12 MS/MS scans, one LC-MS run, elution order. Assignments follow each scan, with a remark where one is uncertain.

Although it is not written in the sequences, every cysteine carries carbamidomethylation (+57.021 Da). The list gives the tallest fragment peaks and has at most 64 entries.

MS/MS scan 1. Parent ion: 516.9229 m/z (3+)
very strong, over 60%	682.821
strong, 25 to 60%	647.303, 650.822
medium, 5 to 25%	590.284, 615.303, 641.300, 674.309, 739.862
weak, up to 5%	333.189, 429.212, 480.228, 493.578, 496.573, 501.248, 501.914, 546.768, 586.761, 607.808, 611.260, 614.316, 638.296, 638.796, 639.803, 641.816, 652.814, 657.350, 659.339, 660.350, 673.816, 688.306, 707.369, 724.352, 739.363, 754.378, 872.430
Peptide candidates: {"ALANSRPDLMM(ox)TGR": "85%", "ALANSRPDLM(ox)MTGR": "15%"}
The peaks do not settle the modification site.
Mods: oxidation on M11
Molecular formula: C62H109N21O21S2
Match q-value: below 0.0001
Precursor neutral mass: 1547.747 Da
Peak annotations (top candidate):
mz,ion
333.19,y3
480.23,y4
546.77,y9(2+)
590.28,y10(2+)
611.26,y5
615.30,y11-CH4SO(2+)
638.30,y11-H2O(2+)
638.80,y11-NH3(2+)
647.30,y11(2+)
650.82,y12-CH4SO(2+)
660.35,y6-CH4SO
673.82,y12-H2O(2+)
674.31,y12-NH3(2+)
682.82,y12(2+)
707.37,y13-CH4SO(2+)
724.35,y6
739.36,y13(2+)
739.86,y13(2+) 13C
872.43,y8-CH4SO

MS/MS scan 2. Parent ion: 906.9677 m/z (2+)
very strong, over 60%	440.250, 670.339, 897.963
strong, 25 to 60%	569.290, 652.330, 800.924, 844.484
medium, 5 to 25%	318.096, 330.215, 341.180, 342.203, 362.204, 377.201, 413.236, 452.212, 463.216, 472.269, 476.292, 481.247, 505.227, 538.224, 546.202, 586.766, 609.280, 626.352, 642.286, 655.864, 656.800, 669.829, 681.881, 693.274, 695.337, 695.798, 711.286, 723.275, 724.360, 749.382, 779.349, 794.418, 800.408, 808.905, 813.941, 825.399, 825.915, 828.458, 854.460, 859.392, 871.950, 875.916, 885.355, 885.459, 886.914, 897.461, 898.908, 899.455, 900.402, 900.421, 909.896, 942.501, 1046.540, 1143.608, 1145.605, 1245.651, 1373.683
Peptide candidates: no confident match
Precursor neutral mass: 1811.921 Da

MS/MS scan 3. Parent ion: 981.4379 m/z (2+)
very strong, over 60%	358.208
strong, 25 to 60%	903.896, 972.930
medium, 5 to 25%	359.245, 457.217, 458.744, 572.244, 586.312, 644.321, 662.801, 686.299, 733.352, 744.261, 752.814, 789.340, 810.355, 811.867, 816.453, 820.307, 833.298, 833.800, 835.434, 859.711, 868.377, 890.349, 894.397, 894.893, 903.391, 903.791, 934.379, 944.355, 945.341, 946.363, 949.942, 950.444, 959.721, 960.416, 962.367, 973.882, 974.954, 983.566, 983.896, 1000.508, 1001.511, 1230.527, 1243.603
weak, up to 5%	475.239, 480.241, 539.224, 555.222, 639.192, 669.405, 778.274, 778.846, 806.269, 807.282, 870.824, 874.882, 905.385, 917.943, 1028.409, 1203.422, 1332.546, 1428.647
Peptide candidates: {"GVWNDM(ox)NEPAVM(ox)EVPNK": "99%"}
Mods: oxidation on M6 and oxidation on M12
Molecular formula: C83H128N22O29S2
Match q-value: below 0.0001
Precursor neutral mass: 1960.861 Da
Peak annotations:
mz,ion
358.21,y3
457.22,b4
555.22,b5-NH3
572.24,b5
586.31,y5
733.35,y6
810.36,y14(2+)
894.40,y15-H2O(2+)
894.89,y15-H2O(2+) 13C
903.39,y15(2+)
903.90,y15(2+) 13C
944.36,b8-H2O
945.34,b8-NH3
962.37,b8
972.93,precursor-NH3(2+)
1000.51,y9
1001.51,y9 13C
1243.60,y11

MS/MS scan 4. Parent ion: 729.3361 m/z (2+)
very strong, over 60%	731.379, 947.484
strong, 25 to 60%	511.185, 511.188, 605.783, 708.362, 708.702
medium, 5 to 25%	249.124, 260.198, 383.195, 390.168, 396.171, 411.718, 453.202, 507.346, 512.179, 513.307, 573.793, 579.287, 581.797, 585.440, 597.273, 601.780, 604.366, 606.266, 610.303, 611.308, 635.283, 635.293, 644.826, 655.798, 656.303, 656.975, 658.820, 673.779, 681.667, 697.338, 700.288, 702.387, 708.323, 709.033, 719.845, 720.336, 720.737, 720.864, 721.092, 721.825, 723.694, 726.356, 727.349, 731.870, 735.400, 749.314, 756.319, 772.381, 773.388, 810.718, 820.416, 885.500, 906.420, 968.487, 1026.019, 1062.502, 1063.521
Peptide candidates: {"FTM(ox)DPDMSASVIK": "99%"}
Mods: oxidation on M3
Molecular formula: C62H100N14O22S2
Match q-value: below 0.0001
Protein match: Valine--tRNA ligase (valS, A0ABY0LK56)
Precursor neutral mass: 1456.658 Da
Peak annotations:
mz,ion
249.12,b2
260.20,y2
511.19,b4
604.37,y6
655.80,y12(2+)
656.30,y12(2+) 13C
697.34,precursor-CH4SO(2+)
720.34,precursor-H2O(2+)
735.40,y7
947.48,y9
1062.50,y10
Probably co-isolated: HDVQVFIEGPGHVPMHM(ox)IK, 3+, precursor 729.70. Ions: b5 579.29, b6 726.36, y6 772.38, b8 968.49

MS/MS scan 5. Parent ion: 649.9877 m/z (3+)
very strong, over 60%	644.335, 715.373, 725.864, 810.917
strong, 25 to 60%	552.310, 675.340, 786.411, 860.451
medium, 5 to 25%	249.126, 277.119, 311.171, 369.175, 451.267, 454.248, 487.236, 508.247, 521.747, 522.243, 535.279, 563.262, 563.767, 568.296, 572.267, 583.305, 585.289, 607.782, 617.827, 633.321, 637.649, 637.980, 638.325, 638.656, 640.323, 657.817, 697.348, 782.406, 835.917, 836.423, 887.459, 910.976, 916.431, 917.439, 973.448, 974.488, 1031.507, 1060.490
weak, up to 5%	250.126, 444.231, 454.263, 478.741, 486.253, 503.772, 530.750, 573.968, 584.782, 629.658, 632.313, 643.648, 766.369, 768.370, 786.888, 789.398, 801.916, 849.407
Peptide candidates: no confident match
Precursor neutral mass: 1946.941 Da
Several fragments fit a peptide of similar m/z: FEVKEPGEGSTAYTYIR, 3+, precursor 649.65. Ions: b2 277.12, y3 451.27, y4 552.31, b5 633.32, y5 715.37, y6 786.41, y7 887.46, y8 974.49, b10 1060.49

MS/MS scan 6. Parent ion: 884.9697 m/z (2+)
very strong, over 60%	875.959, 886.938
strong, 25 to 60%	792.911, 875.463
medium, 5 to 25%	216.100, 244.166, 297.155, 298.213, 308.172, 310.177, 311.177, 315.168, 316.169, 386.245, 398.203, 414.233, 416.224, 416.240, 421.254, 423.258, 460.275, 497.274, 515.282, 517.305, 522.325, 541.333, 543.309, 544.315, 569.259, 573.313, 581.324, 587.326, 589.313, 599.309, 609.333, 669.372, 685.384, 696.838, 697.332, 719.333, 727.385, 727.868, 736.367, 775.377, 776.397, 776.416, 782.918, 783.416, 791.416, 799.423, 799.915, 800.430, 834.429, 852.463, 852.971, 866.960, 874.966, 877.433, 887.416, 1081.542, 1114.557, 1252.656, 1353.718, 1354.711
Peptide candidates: no reliable match
Precursor neutral mass: 1767.925 Da

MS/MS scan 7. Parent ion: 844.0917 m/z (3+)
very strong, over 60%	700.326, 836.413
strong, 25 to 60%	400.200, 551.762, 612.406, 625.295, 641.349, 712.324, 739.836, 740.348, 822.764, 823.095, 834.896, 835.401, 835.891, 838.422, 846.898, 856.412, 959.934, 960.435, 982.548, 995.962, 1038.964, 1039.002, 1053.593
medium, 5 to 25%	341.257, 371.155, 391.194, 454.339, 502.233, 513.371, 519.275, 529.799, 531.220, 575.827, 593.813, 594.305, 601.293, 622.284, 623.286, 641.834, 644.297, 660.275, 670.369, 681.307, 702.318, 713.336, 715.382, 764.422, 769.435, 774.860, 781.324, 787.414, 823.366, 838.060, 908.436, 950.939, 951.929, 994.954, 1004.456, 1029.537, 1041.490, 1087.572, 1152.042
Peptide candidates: unidentified
Precursor neutral mass: 2529.253 Da

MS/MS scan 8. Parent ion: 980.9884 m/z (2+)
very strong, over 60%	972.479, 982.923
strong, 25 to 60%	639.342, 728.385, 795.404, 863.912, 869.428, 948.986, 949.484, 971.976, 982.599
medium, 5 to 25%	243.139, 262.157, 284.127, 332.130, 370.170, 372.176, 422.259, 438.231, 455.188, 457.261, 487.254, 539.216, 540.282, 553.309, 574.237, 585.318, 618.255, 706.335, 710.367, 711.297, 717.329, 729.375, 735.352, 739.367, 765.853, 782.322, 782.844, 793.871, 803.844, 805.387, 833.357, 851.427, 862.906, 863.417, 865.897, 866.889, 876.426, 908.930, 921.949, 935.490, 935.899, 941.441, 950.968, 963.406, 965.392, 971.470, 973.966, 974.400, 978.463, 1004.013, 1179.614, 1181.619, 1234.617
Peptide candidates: {"EIELKDPLENMGAQM(ox)VK": "35%", "EIELKDPLENM(ox)GAQMVK": "25%"}
The peaks do not settle the modification site.
Precursor neutral mass: 1959.962 Da
Peak annotations (top candidate):
mz,ion
372.18,b3
710.37,b6-H2O
728.39,b6
795.40,y14(2+)
851.43,y15-NH3(2+)
948.99,precursor-CH4SO(2+)
949.48,precursor-CH4SO(2+) 13C
971.98,precursor-H2O(2+)
972.48,precursor-NH3(2+)
1181.62,b10

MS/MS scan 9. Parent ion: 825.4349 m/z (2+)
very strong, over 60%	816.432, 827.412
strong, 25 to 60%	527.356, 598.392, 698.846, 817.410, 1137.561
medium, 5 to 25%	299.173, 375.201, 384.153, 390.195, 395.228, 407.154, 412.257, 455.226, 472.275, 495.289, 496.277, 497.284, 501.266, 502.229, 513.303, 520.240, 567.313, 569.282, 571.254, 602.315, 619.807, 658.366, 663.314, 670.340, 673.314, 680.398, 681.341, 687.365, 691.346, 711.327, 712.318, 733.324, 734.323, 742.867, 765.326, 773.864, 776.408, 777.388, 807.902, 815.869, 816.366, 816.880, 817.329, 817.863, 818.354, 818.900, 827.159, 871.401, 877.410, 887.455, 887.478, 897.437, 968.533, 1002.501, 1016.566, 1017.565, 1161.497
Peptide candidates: {"QGIITPEM(ox)EYIAIR": "60%"}
Precursor neutral mass: 1648.855 Da
Peak annotations:
mz,ion
299.17,b3
395.23,b4-NH3
412.26,b4
495.29,b5-H2O
496.28,b5-NH3
513.30,b5
569.28,y9(2+)
619.81,y10(2+)
816.43,precursor-H2O(2+)
1137.56,y9

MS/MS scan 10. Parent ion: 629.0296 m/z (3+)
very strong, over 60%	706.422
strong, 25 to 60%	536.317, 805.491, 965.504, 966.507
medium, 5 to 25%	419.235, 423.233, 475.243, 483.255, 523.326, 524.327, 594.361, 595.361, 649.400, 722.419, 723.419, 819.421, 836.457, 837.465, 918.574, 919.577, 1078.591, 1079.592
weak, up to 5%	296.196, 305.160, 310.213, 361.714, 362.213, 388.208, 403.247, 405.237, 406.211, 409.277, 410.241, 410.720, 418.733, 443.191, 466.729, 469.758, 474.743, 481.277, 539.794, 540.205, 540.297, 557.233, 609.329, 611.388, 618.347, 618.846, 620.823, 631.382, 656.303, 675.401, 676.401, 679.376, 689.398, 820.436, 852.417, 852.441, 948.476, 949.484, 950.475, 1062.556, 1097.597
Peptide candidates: none found
Precursor neutral mass: 1884.067 Da
Several fragments fit a peptide of similar m/z: LPVVNAQNELVGLITFR, 3+, precursor 628.36. Ions: b3 310.21, y3 423.23, b5 523.33, y4 536.32, b6 594.36, y5 649.40, y6 706.42, b7 722.42, y7 805.49, b8 836.46, y8 918.57, b9 965.50, b10 1078.59

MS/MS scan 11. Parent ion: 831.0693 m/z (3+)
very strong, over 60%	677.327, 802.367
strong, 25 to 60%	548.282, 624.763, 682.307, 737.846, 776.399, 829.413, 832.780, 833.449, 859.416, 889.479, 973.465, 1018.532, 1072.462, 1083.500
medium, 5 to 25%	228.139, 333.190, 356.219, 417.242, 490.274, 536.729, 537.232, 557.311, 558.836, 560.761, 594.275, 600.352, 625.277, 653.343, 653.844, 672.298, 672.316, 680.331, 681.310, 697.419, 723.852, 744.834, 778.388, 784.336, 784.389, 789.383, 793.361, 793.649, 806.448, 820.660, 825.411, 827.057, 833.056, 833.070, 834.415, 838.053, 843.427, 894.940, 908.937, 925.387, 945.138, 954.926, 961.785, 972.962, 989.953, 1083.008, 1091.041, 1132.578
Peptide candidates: not identified
Precursor neutral mass: 2490.186 Da

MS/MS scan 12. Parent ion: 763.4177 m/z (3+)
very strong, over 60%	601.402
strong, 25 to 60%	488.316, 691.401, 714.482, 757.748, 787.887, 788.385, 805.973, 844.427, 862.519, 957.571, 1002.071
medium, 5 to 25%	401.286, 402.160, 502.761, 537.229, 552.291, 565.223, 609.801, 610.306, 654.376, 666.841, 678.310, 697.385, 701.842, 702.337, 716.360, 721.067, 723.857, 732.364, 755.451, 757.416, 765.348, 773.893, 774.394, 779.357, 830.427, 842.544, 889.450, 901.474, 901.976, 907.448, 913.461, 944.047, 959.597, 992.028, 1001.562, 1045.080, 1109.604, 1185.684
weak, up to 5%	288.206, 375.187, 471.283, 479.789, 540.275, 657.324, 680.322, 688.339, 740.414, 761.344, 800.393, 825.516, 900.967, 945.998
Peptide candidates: none found
Precursor neutral mass: 2287.231 Da

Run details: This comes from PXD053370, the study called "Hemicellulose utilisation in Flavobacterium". Taxonomy: Flavobacterium sp. F52. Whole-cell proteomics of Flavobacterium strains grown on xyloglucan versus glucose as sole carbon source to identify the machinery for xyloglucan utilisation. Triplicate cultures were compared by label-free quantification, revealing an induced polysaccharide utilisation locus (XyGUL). Recorded for this sample: material: whole cells; medium: minimal A medium with glucose. Cleavage enzyme: trypsin. What were the spectra measured on? Orbitrap Fusion.